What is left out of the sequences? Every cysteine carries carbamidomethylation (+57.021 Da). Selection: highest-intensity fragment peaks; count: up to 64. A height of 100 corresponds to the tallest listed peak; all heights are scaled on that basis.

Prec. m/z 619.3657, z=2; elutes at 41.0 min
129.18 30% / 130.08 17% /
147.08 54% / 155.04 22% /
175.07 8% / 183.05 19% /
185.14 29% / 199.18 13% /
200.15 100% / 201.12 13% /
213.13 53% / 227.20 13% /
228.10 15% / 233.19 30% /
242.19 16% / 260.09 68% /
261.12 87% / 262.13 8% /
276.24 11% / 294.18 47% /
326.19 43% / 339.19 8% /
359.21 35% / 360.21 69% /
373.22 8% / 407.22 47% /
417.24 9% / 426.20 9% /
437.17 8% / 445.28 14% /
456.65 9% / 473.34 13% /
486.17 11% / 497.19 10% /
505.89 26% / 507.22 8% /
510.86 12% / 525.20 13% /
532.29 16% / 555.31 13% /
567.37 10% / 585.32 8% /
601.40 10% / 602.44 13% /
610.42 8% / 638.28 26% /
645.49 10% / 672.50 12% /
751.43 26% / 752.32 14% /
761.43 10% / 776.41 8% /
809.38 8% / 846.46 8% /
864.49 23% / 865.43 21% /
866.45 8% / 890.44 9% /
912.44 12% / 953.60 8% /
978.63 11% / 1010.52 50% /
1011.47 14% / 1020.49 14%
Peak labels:
147.08 → y1 +K
260.09 → y2 +L
373.22 → y3 +L
585.32 → y5 +VL
672.50 → y6 +S
809.38 → y7 +H
953.60 → y9 +GS
1010.52 → y10 +G
505.89 → y10^2
228.10 → b2 +NI
978.63 → b10
242.19 → y2-H2O
567.37 → y5-H2O
200.15 → a2
610.42 → precursor-H2O^2
1011.47 → y10 13C
Proposed sequence: NIGGSHSVLLLK
Match confidence: 0.99
Modifications: none
Protein: Ferric-chelate reductase 1 (FRRS1, Q6ZNA5)
Organism: Homo sapiens
Precursor neutral mass: 1236.717 Da

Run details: Origin (species): Homo sapiens. Proteomic profiling of nine commonly used hepatocellular carcinoma cell lines, with each cell line's digest fractionated by high-pH reversed-phase chromatography into six fractions and analysed by data-dependent LC-MS/MS. The aim is a proteome overview of the cell lines and a spectral library for DIA quantification. The runs here are the six fractions of one replicate of the HCCLM3 cell line. Sample conditions: run type: fraction series; strain: HCCLM3; material: cultured cells; health: hepatocellular carcinoma; medium: DMEM with 10% fetal bovine serum; extract: whole-cell lysate tryptic peptides, high-pH reversed-phase fractionated; fraction: 6. Protease for the digest: trypsin. Fragmentation: HCD; instrument: Q Exactive HF. Fragment tolerance: 0.5 m/z.